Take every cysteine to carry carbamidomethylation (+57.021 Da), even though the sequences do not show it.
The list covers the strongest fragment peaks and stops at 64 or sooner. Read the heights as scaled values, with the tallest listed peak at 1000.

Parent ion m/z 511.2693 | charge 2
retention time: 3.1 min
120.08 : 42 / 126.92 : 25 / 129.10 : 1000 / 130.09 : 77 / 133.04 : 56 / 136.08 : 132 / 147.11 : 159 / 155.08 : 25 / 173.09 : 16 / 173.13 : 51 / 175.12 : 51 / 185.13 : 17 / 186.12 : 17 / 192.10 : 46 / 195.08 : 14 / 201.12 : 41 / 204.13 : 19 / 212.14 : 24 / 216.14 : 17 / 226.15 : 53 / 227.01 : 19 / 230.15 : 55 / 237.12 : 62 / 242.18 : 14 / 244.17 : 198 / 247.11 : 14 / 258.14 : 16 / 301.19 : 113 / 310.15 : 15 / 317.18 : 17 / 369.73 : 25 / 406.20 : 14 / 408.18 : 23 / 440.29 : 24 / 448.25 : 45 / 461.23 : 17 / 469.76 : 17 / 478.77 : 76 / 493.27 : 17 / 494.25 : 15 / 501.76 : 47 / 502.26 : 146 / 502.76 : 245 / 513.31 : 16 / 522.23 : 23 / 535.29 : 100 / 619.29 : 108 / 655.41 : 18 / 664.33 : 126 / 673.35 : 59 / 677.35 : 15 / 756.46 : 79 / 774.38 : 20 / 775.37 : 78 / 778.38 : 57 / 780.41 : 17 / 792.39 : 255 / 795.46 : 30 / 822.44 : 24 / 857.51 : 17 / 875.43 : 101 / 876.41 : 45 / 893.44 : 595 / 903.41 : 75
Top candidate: KTQESFGPK, 99%
PTMs: none
Formula: C45H72N12O15
Monoisotopic mass: 1020.5240 Da
Bond coverage: 8 of 8
Stretches of unproven order: none
Ions assigned: 120.08 [immonium F], 129.10 [y_1-H2O], 130.09 [y_1-NH3], 147.11 [y_1], 155.08 [internal GP], 212.14 [b_2-H2O], 226.15 [y_2-H2O], 230.15 [b_2], 244.17 [y_2], 301.19 [y_3], 448.25 [y_4], 502.26 [precursor-H2O++], 502.76 [precursor-NH3++], 535.29 [y_5], 664.33 [y_6], 774.38 [y_7-H2O], 775.37 [y_7-NH3], 792.39 [y_7], 875.43 [b_8], 876.41 [y_8-NH3], 893.44 [y_8]

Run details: Proteins were digested with trypsin. MS2 fragmentation method: HCD.